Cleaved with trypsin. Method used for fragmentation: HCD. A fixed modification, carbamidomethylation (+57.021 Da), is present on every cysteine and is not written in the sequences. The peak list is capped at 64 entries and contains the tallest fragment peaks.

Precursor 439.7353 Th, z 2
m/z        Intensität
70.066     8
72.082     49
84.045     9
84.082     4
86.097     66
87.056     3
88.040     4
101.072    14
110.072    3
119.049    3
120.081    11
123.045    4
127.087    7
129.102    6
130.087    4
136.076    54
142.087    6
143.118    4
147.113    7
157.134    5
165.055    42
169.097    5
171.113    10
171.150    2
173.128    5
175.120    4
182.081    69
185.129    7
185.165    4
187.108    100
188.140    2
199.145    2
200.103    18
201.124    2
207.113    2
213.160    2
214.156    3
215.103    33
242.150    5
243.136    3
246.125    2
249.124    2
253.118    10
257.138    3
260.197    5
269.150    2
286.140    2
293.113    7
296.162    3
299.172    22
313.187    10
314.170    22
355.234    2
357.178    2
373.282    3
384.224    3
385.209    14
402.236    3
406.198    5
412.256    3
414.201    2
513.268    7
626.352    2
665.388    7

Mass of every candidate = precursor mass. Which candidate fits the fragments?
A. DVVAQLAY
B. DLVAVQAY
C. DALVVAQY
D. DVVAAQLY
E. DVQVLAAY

The answer is DVVAQLAY, option A.

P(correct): 98%
Annotation:
m/z 187.108: a2
m/z 182.081: y1
m/z 86.097: imm. L/I
m/z 136.076: imm. Y
m/z 72.082: imm. V
m/z 215.103: b2
m/z 299.172: internal VAQ
m/z 314.170: b3
m/z 200.103: internal AQ
m/z 101.072: imm. Q
m/z 385.209: b4
m/z 253.118: y2
m/z 313.187: internal AQL
m/z 171.113: internal VA
m/z 84.045: imm. Q-NH3
m/z 513.268: b5
m/z 185.129: internal LA
m/z 157.134: internal LA-CO
m/z 242.150: internal QL
m/z 88.040: a1
m/z 143.118: internal VA-CO
m/z 296.162: b3-H2O
m/z 412.256: internal VAQL
m/z 384.224: internal AQLA
m/z 214.156: internal QL-CO
m/z 199.145: internal VV
m/z 626.352: b6
m/z 171.150: internal VV-CO